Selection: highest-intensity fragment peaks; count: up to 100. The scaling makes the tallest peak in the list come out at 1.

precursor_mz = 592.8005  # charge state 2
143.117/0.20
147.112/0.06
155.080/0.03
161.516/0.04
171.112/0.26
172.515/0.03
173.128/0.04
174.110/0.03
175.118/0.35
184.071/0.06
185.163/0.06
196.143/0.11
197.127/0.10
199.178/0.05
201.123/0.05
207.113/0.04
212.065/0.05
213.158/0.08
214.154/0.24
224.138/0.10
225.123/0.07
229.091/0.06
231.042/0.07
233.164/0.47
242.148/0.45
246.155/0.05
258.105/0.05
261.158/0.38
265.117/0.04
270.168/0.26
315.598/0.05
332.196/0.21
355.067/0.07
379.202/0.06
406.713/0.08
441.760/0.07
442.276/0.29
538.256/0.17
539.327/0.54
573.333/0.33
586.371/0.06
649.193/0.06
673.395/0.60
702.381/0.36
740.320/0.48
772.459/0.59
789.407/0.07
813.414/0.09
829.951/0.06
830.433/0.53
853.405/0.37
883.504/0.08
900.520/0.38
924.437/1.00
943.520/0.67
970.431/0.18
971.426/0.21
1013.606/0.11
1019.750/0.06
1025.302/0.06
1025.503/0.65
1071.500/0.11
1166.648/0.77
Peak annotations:
175.118: y1
233.164: a2
261.158: b2
332.196: b3
538.256: y4
740.320: y6
853.405: y7
924.437: y8
1071.500: y9
ID: IFALSDEAYR
Probability correct: 99%
Alternative assignments: none close
PTMs: none
Elemental formula: C54H81N13O17
Precursor mass error: -0.8 ppm
Bonds covered: 6 of 9
Termini: one end was not made by the enzyme
Order not shown by the fragments: S5-D6, E7-Y9

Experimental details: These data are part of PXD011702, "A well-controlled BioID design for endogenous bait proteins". This sample is of Homo sapiens origin. Sample details: strain: HCT116; material: cells; treatment: doxorubicin and biotin; dose: doxorubicin 1 µM; biotin 50 µM; time: 24 h; medium: McCoy's 5A with dialyzed FBS; extract: streptavidin enrichment of biotinylated proteins. Cleaved with trypsin. Spectrometer: Q Exactive. These are deconvoluted peaks, so an ion of higher charge, the precursor included, can appear at its 1+ m/z.